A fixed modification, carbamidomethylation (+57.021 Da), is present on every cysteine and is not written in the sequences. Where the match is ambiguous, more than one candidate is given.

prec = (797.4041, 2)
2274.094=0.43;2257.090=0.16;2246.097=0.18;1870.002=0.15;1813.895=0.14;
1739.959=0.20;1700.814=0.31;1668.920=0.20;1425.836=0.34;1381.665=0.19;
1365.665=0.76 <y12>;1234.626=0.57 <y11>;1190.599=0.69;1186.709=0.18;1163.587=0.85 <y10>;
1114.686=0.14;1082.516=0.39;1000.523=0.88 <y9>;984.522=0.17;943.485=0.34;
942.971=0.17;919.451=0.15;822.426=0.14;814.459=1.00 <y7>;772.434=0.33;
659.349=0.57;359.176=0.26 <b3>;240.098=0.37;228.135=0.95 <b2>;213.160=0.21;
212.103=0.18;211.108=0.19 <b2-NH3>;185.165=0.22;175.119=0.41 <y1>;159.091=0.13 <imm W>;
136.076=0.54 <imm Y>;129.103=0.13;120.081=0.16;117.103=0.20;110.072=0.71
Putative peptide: VQMAYGEPAWLATR selected as M+1
Match probability: 0.90
Mods: none | Chemical formula: C72H109N19O20S | Calculated monoisotopic mass: 1591.7817 Da | Intensity explained: 46% | Bonds covered: 6 of 13 | Measured neutral mass: 1592.794 Da (M+1 peak) | Order not fixed by the main ion series: V1-Q2, G6-E7, P8-T13

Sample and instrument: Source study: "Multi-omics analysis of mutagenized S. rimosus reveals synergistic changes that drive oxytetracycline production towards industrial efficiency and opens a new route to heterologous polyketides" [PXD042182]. Organism of origin: Streptomyces rimosus subsp. rimosus. Sample details: material: cells. The enzyme used for digestion was trypsin. Instrument for these spectra: Q Exactive HF. These are deconvoluted peaks, so an ion of higher charge, the precursor included, can appear at its 1+ m/z.